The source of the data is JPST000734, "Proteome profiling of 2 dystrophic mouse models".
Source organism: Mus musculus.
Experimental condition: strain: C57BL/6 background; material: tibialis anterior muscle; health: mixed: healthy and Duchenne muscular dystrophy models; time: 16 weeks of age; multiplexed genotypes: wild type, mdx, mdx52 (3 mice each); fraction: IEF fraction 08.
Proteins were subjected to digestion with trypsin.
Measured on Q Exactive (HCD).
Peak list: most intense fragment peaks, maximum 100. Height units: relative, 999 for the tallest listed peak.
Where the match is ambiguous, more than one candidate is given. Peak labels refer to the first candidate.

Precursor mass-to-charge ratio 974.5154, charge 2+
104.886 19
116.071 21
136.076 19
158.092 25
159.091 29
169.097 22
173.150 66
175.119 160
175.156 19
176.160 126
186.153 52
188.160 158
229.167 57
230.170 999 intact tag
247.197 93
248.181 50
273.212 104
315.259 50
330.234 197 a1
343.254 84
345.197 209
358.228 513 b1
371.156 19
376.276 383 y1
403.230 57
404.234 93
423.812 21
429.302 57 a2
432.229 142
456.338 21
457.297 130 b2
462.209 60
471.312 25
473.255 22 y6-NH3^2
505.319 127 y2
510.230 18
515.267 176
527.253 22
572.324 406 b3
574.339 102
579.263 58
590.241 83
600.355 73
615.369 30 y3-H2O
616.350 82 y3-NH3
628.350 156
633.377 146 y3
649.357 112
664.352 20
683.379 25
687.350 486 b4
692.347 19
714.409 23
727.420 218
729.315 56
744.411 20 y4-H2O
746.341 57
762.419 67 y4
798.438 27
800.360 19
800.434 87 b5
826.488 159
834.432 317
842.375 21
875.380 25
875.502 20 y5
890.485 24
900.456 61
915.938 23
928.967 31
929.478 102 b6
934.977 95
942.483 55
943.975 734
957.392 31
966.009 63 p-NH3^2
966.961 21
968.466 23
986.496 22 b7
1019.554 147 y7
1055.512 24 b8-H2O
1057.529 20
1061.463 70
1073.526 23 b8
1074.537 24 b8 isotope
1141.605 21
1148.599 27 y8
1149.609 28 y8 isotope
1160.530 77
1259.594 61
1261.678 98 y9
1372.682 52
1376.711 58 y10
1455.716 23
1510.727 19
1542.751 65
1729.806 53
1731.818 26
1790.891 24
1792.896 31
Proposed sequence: [TMT6plex]-QVDDLEGSLEQEK[TMT6plex]
Probability: 99%
Molecular formula: C77[13C]8H140N18[15N]2O31; Theoretical neutral mass: 1947.0202 Da; Explained intensity: 46%; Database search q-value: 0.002; Precursor neutral mass: 1947.016 Da; Peptide ends: one end was not made by the enzyme; Order not fixed by the main ion series: none